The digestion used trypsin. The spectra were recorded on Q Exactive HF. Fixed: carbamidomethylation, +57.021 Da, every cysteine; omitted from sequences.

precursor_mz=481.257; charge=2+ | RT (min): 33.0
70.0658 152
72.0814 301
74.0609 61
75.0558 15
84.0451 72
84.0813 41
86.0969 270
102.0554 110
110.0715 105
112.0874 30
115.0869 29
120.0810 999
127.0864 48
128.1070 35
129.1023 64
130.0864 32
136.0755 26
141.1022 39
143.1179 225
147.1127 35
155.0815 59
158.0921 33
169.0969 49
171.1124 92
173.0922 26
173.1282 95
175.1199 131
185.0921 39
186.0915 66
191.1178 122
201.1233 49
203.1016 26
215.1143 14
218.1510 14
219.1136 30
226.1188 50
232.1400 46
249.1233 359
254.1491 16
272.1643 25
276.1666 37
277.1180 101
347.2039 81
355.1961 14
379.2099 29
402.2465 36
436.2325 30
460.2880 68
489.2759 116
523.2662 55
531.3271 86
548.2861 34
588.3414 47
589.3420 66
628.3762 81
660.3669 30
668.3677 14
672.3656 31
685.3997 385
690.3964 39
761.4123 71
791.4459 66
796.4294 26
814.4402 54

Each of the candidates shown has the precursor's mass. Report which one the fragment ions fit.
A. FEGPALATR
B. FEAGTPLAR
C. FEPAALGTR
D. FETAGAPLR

A = FEGPALATR. In terms of matched b and y ions, the counts are 9 for A, 4 for B, 6 for C and 4 for D.

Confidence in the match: 0.99
Explained peaks:
70.0658  imm(P)
74.0609  imm(T)
84.0451  imm(E-H2O)
86.0969  imm(L/I)
102.0554  imm(E)
112.0874  imm(R-NH3)
120.0810  imm(F)
127.0864  int(GP-CO)
141.1022  int(PA-CO)
155.0815  int(GP)
158.0921  y1-NH3
169.0969  int(PA)
173.0922  int(AT)
175.1199  y1
226.1188  int(GPA)
249.1233  a2
276.1666  y2
277.1180  b2
347.2039  y3
460.2880  y4
531.3271  y5
628.3762  y6
668.3677  y7-NH3
685.3997  y7
796.4294  y8-H2O
814.4402  y8